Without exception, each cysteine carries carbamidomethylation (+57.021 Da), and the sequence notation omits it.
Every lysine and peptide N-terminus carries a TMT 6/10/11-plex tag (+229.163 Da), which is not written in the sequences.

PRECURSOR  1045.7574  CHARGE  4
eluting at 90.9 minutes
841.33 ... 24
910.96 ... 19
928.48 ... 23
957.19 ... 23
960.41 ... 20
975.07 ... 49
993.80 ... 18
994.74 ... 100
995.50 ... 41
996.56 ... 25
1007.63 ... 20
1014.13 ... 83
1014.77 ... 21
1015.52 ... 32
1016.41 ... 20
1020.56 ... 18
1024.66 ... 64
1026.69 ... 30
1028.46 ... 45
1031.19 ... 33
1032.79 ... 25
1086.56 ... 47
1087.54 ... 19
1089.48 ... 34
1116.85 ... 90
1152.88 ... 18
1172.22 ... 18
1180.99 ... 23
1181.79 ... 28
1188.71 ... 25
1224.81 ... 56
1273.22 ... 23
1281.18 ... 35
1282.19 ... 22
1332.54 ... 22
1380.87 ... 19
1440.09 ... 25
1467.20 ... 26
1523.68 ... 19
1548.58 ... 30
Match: SPVQEASSATDTDTNSQEDPADTASVSSLSLSTGHTK, probability 90%
Modifications: only the fixed ones
Explained intensity: 35%
Bonds covered: 7 of 36
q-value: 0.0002
From protein: Protein FAM91A1 (FAM91A1, Q658Y4)
Protein positions: 340-376
Residues whose order the peaks leave open: S1-S7, T10-D11, T12-T14, N15-Q17, E18-D19, P20-K37
Marked peaks: y18++ 994.74 | y20++ +ED 1116.85 | y23++ +NSQ 1281.18 | y26++ +TDT 1440.09 | y26+++ 960.41 | b7 928.48 | b8 +S 1015.52 | b9 +A 1086.56 | b6 or y6-H2O 841.33 | b21++ or y21++ 1180.99 | b8 iso1 1016.41 | b9 iso1 1087.54

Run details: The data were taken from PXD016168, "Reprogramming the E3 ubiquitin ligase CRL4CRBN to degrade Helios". Material from Homo sapiens was analysed. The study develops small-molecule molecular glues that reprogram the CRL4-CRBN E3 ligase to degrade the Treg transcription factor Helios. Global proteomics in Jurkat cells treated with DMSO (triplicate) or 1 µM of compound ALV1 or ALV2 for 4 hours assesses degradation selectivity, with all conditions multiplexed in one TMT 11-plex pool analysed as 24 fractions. Conditions of this sample: run type: fraction series; strain: Jurkat; material: cells; health: T-cell acute lymphoblastic leukemia cell line; time: 4 hours; tmt channels: vehicle (DMSO) x3, ALV1 1 µM, ALV2 1 µM; fraction: 1. Digestion was done with trypsin. Data were collected with CID fragmentation on Orbitrap Fusion Lumos. Fragment m/z values are accurate only to about 0.5.